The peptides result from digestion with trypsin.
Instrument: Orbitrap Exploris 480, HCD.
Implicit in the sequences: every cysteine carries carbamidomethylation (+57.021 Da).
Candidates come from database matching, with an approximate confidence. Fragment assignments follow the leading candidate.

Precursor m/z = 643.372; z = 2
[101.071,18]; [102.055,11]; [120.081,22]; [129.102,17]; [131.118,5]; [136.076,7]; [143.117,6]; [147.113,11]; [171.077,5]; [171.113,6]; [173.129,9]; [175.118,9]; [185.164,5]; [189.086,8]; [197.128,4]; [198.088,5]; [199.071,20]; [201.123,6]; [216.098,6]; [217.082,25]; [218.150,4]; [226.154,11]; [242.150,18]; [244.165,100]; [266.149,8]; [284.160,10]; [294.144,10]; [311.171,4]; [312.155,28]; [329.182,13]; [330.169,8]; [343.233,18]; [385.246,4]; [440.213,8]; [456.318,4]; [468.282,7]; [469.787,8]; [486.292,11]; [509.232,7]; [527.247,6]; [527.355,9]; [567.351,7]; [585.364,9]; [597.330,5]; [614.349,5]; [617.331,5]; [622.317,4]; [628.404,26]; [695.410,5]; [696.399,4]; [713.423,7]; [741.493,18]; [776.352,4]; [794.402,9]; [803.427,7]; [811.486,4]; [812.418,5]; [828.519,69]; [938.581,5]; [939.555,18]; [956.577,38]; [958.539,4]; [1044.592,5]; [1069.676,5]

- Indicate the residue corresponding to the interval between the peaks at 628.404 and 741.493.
  That is a gap of 113.089, so it matches leucine or isoleucine (L/I) (residue mass 113.084).

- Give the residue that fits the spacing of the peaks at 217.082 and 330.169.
  The residue matching the gap of 113.087 is leucine or isoleucine (L/I), residue mass 113.084.

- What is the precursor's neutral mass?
  1284.729 Da, found by subtracting 1.00728 from the m/z and multiplying the difference by 2.

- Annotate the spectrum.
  {"y1+": 147.113, "y2+": 244.165, "y3+": 343.233, "y4+": 456.318, "y5+": 527.355, "y6+": 628.404, "y7+": 741.493, "y8+": 828.519, "y9+": 956.577, "b2+": 217.082, "b3+": 330.169, "y1-H2O+": 129.102, "y2-H2O+": 226.154, "y8-NH3+": 811.486, "y9-NH3+": 939.555, "y9-H2O++": 469.787, "b2-H2O+": 199.071, "b3-H2O+": 312.155, "b4-H2O+": 440.213, "b5-H2O+": 527.247, "b8-H2O+": 812.418, "a1+": 102.055, "a2+": 189.086, "int(SI-CO)": 173.129, "int(VP)": 197.128, "int(QS-H2O)": 198.088, "int(SI)": 201.123, "int(QS)": 216.098, "int(IQ)": 242.150, "int(SIQ-H2O)": 311.171, "int(SIQ)": 329.182, "int(TALV)": 385.246, "Q immonium": 101.071}

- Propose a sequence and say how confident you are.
  #1 ESIQSLTALVPK (prob. 99%)

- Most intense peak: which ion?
  m/z 244.165: y2+, the last 2 residues (PK), charge 1+.

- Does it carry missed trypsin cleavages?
  Count: 0.

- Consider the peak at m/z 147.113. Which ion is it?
  m/z 147.113 is y1+: the last residue (K), charge 1+.

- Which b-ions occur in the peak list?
  b2 and b3.